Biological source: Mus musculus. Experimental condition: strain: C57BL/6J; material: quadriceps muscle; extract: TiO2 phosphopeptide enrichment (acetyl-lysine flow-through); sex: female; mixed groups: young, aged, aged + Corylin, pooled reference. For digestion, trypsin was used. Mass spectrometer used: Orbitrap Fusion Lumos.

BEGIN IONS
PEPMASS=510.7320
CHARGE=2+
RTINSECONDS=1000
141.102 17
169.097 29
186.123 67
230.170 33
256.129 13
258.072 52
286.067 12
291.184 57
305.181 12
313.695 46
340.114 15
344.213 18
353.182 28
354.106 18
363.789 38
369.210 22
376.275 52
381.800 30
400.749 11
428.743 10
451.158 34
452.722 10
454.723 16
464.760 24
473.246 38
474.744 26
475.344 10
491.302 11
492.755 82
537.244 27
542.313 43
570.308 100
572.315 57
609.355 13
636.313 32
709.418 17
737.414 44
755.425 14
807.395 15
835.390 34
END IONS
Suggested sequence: [TMT6plex]-GGPEPPAS[Phospho]
Chance of being right: 55%
Competing matches: something else (45%)
Fragment ions: tag ion = 230.170 | y3-H3PO4 = 256.129 | b2 = 344.213 | y4-H3PO4 = 353.182 | y3 = 354.106 | y4 = 451.158 | a4 = 542.313 | b4 = 570.308